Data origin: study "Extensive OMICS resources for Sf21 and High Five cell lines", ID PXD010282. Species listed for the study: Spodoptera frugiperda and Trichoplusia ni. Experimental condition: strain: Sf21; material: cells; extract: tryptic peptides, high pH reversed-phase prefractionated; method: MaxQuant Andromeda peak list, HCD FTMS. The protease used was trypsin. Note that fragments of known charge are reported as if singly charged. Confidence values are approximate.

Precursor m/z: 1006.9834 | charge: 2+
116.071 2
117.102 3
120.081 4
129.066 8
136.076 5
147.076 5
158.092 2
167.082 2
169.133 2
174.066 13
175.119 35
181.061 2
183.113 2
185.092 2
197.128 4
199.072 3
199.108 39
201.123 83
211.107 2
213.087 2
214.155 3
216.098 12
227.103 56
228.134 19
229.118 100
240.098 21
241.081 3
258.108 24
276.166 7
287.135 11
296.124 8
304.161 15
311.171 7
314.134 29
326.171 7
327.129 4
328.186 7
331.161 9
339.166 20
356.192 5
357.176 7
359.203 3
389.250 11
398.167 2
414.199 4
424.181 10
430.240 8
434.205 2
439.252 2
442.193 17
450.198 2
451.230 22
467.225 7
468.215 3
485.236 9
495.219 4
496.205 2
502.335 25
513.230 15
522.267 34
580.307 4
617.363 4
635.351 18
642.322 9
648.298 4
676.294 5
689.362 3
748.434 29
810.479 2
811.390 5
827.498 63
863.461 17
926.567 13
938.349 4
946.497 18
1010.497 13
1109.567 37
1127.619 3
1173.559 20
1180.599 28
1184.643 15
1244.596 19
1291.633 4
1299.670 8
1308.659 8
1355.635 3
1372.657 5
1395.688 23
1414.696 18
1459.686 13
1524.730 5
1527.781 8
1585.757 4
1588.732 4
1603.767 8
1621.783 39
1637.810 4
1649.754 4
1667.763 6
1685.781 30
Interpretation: DLVPESQAYM[Oxidation]DLLAFER
ID confidence: 0.99
Modifications: oxidation on M10; Elemental formula: C89H137N21O30S; Monoisotopic mass: 2011.9561 Da; Precursor mass error: -1.9 ppm; Explained intensity: 57%; Measured neutral mass: 2011.952 Da
Peaks accounted for: imm(F) (120.08), imm(Y) (136.08), y1-17 (158.09), y1 (175.12), a2 (201.12), b2-18 (211.11), b2 (229.12), y2-17 (287.14), internal PES-18 (296.12), y2 (304.16), internal PES (314.13), internal VPE (326.17), b3 (328.19), y3-17 (434.21), internal LVPE (439.25), internal PESQ (442.19), internal SQAY (450.20), y3 (451.23), internal PESQA (513.23), y4 (522.27), y5 (635.35), internal PESQAY (676.29), y6 (748.43), y7 (863.46), y8-64 (946.50), y8 (1010.50), y9-64 (1109.57), y9 (1173.56), y10-64 (1180.60), y10 (1244.60), y11-64 (1308.66), y11-17 (1355.64), y11 (1372.66), y12-64 (1395.69), y12 (1459.69), y13-64 (1524.73), y13 (1588.73), y14-64 (1621.78), y14-18 (1667.76), y14 (1685.78)